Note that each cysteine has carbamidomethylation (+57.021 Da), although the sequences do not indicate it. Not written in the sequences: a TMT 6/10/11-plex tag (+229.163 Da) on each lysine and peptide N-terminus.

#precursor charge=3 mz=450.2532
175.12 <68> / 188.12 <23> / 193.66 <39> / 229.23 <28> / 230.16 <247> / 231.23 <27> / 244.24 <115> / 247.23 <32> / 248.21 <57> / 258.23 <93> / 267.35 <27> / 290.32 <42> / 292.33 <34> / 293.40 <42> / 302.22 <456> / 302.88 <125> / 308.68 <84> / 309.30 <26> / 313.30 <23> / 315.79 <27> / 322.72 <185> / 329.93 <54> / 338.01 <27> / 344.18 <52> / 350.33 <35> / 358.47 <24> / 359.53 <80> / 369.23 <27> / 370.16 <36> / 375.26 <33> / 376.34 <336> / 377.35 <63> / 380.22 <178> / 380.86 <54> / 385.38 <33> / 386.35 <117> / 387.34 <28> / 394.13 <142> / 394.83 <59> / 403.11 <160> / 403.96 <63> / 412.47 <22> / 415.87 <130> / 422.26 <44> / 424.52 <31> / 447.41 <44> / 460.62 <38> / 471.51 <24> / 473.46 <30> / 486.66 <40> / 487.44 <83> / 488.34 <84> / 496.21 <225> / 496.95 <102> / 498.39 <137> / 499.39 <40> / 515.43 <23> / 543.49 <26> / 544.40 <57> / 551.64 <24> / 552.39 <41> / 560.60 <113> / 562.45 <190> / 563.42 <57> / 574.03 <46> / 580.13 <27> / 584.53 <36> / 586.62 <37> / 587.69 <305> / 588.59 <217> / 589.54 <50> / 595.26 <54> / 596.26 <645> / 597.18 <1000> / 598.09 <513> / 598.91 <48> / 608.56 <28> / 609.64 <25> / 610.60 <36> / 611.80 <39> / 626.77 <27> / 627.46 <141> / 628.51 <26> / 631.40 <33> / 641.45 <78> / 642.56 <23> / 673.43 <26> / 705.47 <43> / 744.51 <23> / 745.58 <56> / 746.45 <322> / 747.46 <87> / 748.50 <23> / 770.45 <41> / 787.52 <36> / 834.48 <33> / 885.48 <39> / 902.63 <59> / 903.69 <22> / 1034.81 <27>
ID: REEE[Methyl]DAK [medium, 75%]; else REE[Methyl]EDAK [very low, 15%]
Localization is not certain.
From protein: Troponin T, fast skeletal muscle (Tnnt3, Q9QZ47)
Taxon: Mus musculus
Identified fragments for the first candidate:
y1 +K	376.34
y2 +A	447.41
y3 +D	562.45
y4 +E[Methyl]	705.47
y5 +E	834.48
b1 +R	386.35
b2 +E	515.43
b2(2+)	258.23
b3(2+) +E	322.72
b4 +E[Methyl]	787.52
b4(2+)	394.13
b5 +D	902.63
b2-NH3	498.39
b3-NH3	627.46
b6(2+) or a2	487.44
y1 iso1	377.35
b1 iso1	387.34
b2-NH3 iso1	499.39
y3 iso1	563.42
b3-NH3 iso1	628.51
b5 iso1	903.69

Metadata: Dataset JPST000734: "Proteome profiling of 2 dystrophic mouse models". Source species: Mus musculus. Sample details: strain: C57BL/6 background; material: tibialis anterior muscle; health: mixed: healthy and Duchenne muscular dystrophy models; time: 16 weeks of age; multiplexed genotypes: wild type, mdx, mdx52 (3 mice each). The digestion used trypsin. MS2 spectra: CID, acquired on Q Exactive. Fragments were measured at unit resolution, so match them within 0.5 m/z.